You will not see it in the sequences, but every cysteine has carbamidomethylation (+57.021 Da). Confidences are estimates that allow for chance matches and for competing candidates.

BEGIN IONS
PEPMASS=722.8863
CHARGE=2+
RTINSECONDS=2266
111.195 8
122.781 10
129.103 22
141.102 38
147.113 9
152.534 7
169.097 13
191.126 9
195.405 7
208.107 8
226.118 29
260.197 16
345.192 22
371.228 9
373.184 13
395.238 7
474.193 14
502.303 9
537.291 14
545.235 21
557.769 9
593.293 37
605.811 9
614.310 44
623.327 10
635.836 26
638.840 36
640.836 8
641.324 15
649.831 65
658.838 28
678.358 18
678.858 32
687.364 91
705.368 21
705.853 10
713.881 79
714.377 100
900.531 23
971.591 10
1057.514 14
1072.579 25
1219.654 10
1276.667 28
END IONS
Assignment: APGFGDNRKNQLK
Conf.: confident
Formula: C62H101N21O19 | Calculated mass: 1443.7583 Da | Error: -0.1 ppm | Intensity explained: 78% | Observed mass: 1443.758 Da
Labelled peaks:
mz,ion
714.377,prec-NH3++
687.364,y12++
713.881,prec-H2O++
649.831,b12++
141.102,a2+
593.293,b11++
638.840,y11++
678.858,y12-NH3++
226.118,b3+
1276.667,y11+
1072.579,y9+
900.531,y7+
345.192,a4+
129.103,y1-H2O+
545.235,b6+
678.358,y12-H2O++
260.197,y2+
641.324,b12-NH3++
1057.514,b10+
474.193,internal PGFGD
169.097,b2+
373.184,b4+
1219.654,y10+
147.113,y1+
371.228,y3-NH3+
502.303,y4+
640.836,b12-H2O++
208.107,b3-H2O+

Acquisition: The study covers Homo sapiens and Mus musculus. Digest: trypsin. Note that the instrument was Q Exactive.